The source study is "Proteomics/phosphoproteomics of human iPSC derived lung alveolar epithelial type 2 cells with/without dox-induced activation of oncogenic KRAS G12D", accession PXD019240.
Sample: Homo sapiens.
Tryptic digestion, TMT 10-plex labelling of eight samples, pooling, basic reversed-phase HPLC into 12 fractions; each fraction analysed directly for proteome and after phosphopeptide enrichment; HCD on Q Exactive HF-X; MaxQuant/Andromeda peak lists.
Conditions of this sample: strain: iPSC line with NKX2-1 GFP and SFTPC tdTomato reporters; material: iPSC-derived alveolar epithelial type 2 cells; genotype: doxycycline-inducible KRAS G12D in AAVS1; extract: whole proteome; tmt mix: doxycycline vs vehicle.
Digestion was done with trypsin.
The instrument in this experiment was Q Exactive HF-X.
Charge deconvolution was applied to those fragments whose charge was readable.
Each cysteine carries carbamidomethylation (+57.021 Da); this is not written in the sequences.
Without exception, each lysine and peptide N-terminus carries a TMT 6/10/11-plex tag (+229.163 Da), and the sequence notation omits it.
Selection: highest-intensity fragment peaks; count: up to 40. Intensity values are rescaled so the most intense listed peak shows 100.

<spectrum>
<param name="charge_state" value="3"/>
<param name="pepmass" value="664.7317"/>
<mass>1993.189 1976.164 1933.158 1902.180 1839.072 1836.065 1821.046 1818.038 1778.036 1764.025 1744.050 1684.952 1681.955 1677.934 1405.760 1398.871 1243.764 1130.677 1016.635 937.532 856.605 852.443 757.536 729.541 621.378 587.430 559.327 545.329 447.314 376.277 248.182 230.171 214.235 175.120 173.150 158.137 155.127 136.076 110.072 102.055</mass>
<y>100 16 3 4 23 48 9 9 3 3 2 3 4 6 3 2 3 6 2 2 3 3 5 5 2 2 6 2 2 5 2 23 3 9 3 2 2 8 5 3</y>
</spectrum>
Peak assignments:
175.120 → y1
230.171 → cleaved tag
587.430 → b1
729.541 → a3
757.536 → b3
856.605 → b4
1016.635 → b5
1130.677 → b6
1243.764 → b7
1405.760 → y10
Best candidate: KGIVCNLCGKR
Confidence: highly likely
Calculated monoisotopic mass: 1991.1741 Da
Mass error: -0.4 ppm
Explained intensity: 17%
Bond coverage: 7 of 10
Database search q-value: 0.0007
Protein: Zinc finger CCHC domain-containing protein 3 (ZCCHC3, Q9NUD5)
Position in protein: 368-378
Species: Homo sapiens
Neutral mass: 1991.173 Da